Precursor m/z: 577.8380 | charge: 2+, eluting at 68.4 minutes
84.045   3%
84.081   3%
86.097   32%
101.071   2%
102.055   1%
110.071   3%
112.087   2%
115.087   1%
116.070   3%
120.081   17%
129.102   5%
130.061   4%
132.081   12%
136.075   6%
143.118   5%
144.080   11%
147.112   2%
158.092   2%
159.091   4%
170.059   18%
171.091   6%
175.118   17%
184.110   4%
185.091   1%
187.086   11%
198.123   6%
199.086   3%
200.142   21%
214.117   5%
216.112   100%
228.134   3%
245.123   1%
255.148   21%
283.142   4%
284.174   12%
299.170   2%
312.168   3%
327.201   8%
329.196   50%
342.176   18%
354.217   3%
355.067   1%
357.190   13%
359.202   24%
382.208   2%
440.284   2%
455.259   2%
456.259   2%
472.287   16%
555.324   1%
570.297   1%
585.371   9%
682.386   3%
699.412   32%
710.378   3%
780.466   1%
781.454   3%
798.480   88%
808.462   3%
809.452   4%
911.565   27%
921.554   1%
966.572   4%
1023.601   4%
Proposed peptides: {"(+57.02)-WIVNLLPSR": "85%"}
Mods: carbamidomethylation on the N-terminus; Elemental formula: C54H87N15O13; Matched intensity: 68%; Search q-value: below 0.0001; Protein: 40S ribosomal protein S15a (PHATRDRAFT_23691, B7GCP9); Position in protein: 89-97; Organism: Phaeodactylum tricornutum; Precursor neutral mass: 1153.661 Da; Order not shown by the fragments: P7-S8
Marked peaks: 175.118 -> y1 | 359.202 -> y3 | 472.287 -> y4 | 585.371 -> y5 | 699.412 -> y6 | 798.480 -> y7 | 911.565 -> y8 | 357.190 -> b2 | 456.259 -> b3 | 570.297 -> b4 | 158.092 -> y1-NH3 | 245.123 -> y2-NH3 | 342.176 -> y3-NH3 | 455.259 -> y4-NH3 | 228.134 -> y4-NH3²⁺ | 682.386 -> y6-NH3 | 780.466 -> y7-H2O | 781.454 -> y7-NH3 | 216.112 -> a1 | 329.196 -> a2 | 185.091 -> int(PS) | 214.117 -> int(VN) | 327.201 -> int(IVN) | 440.284 -> int(IVNL) | 86.097 -> imm. L/I | 112.087 -> imm. R-NH3 | 159.091 -> imm. W

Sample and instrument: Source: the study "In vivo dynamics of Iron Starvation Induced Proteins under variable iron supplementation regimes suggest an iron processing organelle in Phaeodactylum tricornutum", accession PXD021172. Taxonomy: Phaeodactylum tricornutum. Conditions of this sample: material: cells. enzyme=trypsin. Acquisition was done on Q Exactive Plus.